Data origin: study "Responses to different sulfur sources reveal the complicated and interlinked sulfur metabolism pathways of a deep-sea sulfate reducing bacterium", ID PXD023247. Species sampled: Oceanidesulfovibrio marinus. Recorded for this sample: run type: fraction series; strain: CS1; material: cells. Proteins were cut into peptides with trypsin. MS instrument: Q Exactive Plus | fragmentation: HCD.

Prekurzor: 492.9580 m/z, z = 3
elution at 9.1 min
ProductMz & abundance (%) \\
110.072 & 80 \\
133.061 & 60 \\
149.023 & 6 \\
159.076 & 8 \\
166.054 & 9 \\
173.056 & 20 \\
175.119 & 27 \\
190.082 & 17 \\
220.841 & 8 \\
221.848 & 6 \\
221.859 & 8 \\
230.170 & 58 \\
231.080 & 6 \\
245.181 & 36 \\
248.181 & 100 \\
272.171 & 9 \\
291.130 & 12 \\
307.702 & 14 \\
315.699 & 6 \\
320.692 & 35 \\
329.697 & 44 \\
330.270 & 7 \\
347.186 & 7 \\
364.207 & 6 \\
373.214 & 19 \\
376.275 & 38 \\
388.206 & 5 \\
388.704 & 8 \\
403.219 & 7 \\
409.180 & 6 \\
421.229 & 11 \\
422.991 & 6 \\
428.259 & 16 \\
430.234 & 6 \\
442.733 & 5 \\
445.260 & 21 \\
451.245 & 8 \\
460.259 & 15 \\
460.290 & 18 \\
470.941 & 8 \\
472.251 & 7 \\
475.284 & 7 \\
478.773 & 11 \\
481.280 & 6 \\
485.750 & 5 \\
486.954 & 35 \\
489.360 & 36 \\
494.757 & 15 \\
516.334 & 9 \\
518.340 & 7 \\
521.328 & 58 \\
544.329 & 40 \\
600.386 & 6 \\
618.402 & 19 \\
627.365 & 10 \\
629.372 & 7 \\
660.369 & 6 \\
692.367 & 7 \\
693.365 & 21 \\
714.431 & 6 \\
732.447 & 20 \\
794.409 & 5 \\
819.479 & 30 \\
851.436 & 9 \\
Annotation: y1+ +K(tmt) (376.275) | y2+ +L (489.360) | y2++ (245.181) | y3+ +E (618.402) | y4+ +N (732.447) | y5+ +S (819.479) | y6++ +H (478.773) | b2+ +K(tmt)Y (521.328) | b3++ +H (329.697) | b4++ +S (373.214) | b5++ +N (430.234) | b6++ +E (494.757) | y3-H2O+ (600.386) | y4-H2O+ (714.431) | b3-H2O++ (320.692) | b4-H2O++ (364.207) | b5-H2O++ (421.229) | b6-H2O++ (485.750) | a1+ (330.270) | precursor-H2O+++ (486.954) | immonium H (110.072) | whole tag (230.170)
Rank 1: K(tmt)YHSNELK(tmt), tentative; or (tmt)-KYHSNELK(tmt), speculative
Same sequence; the site is what is uncertain.
From protein: DNA-binding protein (DQK91_06515, A0A6P1ZJR2) | Position in protein: 58-65 | Organism: Oceanidesulfovibrio marinus